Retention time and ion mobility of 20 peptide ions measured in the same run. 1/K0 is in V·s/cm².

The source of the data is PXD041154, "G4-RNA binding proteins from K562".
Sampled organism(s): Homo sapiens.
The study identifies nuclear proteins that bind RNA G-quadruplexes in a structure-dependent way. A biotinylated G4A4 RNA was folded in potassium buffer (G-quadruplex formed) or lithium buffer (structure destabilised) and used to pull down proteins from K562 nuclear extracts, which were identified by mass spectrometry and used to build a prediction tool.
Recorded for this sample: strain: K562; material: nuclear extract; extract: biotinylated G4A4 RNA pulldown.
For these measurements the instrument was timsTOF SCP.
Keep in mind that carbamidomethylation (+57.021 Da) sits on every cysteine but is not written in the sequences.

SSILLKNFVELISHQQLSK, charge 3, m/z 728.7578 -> 1/K0 0.974, RT 41.4 min
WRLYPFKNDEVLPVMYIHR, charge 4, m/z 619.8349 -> 1/K0 0.902, RT 34.2 min
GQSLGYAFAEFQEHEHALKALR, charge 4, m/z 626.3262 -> 1/K0 0.904, RT 31.1 min
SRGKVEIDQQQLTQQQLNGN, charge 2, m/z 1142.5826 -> 1/K0 1.172, RT 17.7 min
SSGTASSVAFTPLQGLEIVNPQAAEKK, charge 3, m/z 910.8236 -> 1/K0 1.097, RT 34.9 min
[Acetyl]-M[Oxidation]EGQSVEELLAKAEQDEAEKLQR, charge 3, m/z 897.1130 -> 1/K0 1.045, RT 38.9 min
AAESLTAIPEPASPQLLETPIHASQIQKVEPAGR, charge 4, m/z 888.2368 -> 1/K0 1.102, RT 30.6 min
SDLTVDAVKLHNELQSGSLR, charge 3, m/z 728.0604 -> 1/K0 0.947, RT 29.4 min
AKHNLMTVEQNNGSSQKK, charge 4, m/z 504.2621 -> 1/K0 0.796, RT 7.9 min
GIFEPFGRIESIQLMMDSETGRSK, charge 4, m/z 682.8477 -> 1/K0 0.898, RT 39.5 min
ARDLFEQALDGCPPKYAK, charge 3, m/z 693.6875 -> 1/K0 0.960, RT 25.6 min
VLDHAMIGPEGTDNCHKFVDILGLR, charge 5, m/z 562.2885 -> 1/K0 0.894, RT 31.0 min
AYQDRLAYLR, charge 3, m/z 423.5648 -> 1/K0 0.741, RT 20.4 min
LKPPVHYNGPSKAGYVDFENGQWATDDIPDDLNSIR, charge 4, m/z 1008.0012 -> 1/K0 0.957, RT 31.9 min
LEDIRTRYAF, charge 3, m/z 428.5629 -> 1/K0 0.740, RT 23.8 min
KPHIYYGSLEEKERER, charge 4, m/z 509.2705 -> 1/K0 0.802, RT 13.0 min
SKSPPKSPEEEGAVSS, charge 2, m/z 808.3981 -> 1/K0 1.006, RT 9.1 min
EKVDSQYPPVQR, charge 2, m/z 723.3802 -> 1/K0 0.952, RT 12.6 min
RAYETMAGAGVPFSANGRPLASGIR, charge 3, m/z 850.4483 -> 1/K0 1.096, RT 24.6 min
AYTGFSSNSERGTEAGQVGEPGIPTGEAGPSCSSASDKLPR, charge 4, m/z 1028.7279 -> 1/K0 1.114, RT 22.0 min